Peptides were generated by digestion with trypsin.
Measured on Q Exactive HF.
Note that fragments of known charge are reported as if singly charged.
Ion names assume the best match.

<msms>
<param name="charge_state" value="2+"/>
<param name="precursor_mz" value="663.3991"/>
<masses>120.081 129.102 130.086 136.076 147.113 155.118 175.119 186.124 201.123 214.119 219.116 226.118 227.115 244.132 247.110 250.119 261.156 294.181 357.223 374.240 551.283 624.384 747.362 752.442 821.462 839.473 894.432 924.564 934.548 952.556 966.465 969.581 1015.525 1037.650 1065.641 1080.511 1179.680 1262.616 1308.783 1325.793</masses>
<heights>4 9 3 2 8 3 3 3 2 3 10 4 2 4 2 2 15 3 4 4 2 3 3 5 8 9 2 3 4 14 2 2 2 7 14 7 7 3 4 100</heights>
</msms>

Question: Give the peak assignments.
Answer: 1325.793 -> prec, 261.156 -> y2, 952.556 -> b9, 1065.641 -> b10, 839.473 -> b8, 129.102 -> y1-18, 821.462 -> b8-18, 147.113 -> y1, 1179.680 -> b11, 1037.650 -> a10, 752.442 -> b7, 934.548 -> b9-18, 374.240 -> y3, 357.223 -> b3, 244.132 -> y2-17, 130.086 -> y1-17, 924.564 -> a9, 624.384 -> b6, 227.115 -> b2-17, 969.581 -> y9

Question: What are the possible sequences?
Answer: SRIPGIQSLINK [near certain, 99%]

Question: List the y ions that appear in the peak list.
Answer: y1, y2, y3 and y9.

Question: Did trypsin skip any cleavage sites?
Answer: 1, after R2.

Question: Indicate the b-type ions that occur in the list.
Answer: b3, b6, b7, b8, b9, b10 and b11.

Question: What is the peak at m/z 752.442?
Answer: That's b7 at m/z 752.442, in other words the first 7 residues (SRIPGIQ), charge 1+.